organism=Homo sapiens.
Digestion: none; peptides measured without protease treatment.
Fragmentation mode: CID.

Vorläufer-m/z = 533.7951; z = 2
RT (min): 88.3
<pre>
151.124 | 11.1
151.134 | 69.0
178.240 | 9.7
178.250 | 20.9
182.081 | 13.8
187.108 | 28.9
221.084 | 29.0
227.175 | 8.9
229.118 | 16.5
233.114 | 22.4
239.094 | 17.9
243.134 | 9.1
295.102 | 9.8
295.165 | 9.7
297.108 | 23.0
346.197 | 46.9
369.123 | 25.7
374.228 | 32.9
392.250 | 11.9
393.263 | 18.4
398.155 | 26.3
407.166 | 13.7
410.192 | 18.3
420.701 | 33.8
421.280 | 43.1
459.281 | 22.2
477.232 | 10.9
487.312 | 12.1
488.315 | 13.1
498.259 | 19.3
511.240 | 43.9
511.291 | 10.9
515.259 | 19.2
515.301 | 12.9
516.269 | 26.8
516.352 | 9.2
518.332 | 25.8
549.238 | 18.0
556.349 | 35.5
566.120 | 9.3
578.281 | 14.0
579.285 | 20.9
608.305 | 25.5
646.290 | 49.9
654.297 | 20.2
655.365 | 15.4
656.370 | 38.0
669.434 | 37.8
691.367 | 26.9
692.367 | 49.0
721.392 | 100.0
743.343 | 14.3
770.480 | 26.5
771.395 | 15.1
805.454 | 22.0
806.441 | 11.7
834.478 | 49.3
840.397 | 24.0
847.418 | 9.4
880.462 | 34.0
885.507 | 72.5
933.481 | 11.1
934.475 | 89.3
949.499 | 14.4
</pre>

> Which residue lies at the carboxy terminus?
Y (tyrosine).

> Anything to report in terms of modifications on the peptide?
The answer is no.

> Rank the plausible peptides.
VPVFLLTDY
Est. probability: 90%
Alternative assignments: LPVFVLTDY [10%]

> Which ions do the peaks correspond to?
y1	182.08
y2	297.11
y3	398.16
y4	511.24
b5	556.35
b6	669.43
b7	770.48
y6	771.40
b8	885.51
y8-H2O	949.50
Likely also present: FLPSYIIDV, charge 2, m/z 533.80; its peaks: y2 233.11, y3 346.20, y4 459.28, b5 608.31, b6 721.39, b7 834.48